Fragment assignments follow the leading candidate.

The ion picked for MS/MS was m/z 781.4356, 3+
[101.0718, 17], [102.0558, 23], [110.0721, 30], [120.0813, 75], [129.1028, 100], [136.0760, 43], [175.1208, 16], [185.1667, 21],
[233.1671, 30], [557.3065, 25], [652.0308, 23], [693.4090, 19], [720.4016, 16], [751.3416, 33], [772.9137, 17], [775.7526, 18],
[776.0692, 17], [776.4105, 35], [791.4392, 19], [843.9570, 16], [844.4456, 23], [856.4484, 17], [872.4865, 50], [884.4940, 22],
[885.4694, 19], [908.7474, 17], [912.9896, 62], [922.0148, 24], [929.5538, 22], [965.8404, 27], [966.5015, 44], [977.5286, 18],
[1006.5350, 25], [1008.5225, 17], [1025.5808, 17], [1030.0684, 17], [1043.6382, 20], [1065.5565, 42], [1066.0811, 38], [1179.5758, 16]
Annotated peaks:
101.0718	imm Q
102.0558	imm E
120.0813	imm F
175.1208	y1
185.1667	a2
775.7526	precursor-NH3(3+)
843.9570	y15(2+)
872.4865	y16(2+)
912.9896	y17-H2O(2+)
922.0148	y17(2+)
1030.0684	y19(2+)
1065.5565	y20(2+)
Proposed peptide: LVADTVGFTSLPEALRQVAQAR
P(correct): 90%
Modified residues: none | Organism: Acididesulfobacillus acetoxydans

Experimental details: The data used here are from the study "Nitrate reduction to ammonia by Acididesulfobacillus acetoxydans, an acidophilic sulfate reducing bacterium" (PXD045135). The analysed material came from Acididesulfobacillus acetoxydans. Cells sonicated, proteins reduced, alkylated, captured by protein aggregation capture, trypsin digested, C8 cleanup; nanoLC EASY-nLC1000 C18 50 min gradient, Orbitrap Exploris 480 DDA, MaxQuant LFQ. The sample: strain: DSM 29876; material: cells; medium: anoxic basal medium with glycerol and yeast extract; time: mid-exponential phase; treatment: sulfate as electron acceptor (20 mM sulfate). Peptides were produced with trypsin as the protease. Fragment spectra were generated by HCD and measured on Orbitrap Exploris 480.